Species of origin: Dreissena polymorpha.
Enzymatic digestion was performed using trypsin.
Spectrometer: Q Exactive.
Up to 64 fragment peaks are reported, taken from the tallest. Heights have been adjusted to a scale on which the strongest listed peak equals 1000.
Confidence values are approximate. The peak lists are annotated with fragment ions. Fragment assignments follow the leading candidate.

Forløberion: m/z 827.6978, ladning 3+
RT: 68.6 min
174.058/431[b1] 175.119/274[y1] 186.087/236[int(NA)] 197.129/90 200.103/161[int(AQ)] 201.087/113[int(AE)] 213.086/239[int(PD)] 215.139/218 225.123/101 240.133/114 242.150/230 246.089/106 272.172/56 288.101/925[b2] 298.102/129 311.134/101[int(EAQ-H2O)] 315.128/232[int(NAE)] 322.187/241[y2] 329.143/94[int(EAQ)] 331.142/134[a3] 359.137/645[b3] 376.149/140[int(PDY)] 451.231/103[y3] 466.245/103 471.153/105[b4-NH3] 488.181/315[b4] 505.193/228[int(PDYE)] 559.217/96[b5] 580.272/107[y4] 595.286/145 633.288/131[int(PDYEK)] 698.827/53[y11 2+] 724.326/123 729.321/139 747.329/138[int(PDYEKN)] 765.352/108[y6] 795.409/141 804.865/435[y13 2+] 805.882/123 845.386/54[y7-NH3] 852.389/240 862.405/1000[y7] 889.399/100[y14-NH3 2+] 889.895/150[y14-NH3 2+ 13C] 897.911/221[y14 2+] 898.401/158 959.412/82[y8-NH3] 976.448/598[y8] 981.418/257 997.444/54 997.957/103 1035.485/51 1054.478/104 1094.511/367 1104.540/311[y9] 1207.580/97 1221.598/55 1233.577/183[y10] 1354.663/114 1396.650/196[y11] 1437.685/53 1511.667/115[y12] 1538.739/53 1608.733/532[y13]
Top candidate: (ac)-MNAEAQWPDYEKNPNAEEFR (0.99)
Modifications: acetylation on the N-terminus
Elemental formula: C108H153N29O37S
Monoisotopic mass: 2480.0703 Da
Bond coverage: 18 of 19
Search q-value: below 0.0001
Protein match: RRM domain-containing protein (DPMN_128758, A0A9D4H026)
Neutral mass: 2480.072 Da
Looks chimeric with: LQQLFNHTM(ox)FILEQEEYQR/3 at m/z 828.41, with b2 242.150, y4 595.286, y5 724.326, y6 852.389, y8 1094.511, y10 1354.663